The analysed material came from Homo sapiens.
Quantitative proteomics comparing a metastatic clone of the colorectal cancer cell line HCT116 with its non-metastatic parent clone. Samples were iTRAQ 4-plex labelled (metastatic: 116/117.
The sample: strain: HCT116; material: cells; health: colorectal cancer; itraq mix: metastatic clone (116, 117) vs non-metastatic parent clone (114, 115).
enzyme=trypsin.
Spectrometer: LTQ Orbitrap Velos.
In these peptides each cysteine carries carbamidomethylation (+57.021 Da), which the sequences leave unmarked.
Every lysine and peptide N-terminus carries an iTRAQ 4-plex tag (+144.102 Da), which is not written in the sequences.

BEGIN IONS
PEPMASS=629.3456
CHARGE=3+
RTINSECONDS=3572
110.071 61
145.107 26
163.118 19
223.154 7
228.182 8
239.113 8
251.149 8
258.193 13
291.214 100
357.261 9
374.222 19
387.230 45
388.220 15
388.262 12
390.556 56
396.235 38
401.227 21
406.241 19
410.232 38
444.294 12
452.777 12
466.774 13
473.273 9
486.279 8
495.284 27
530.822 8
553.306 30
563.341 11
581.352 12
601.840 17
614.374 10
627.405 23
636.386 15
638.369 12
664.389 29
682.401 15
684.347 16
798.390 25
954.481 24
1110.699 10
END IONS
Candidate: IVSHTHLGVNMFDK
Est. probability: 0.99
PTMs: only the fixed ones; Molecular formula: C79[13C]6H136N22[15N]2O22S; Share of listed intensity explained: 64%; Backbone bonds with an ion: 13 of 13; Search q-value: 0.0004; Protein: HAUS augmin-like complex subunit 6 (HAUS6, Q7Z4H7); Location: 35-48; Species: Homo sapiens; Neutral mass: 1885.015 Da; Residues whose order the peaks leave open: none
Peak assignments: 291.214 y1+; 406.241 y2+; 553.306 y3+; 684.347 y4+; 798.390 y5+; 954.481 y7+; 258.193 b1+; 357.261 b2+; 444.294 b3+; 581.352 b4+; 682.401 b5+; 410.232 b6++; 466.774 b7++; 495.284 b8++; 601.840 b10++; 563.341 b4-H2O+; 664.389 b5-H2O+; 401.227 b6-H2O++; 486.279 b8-H2O++; 223.154 internal HL-CO; 239.113 internal HT; 251.149 internal HL; 110.071 imm. H; 145.107 whole tag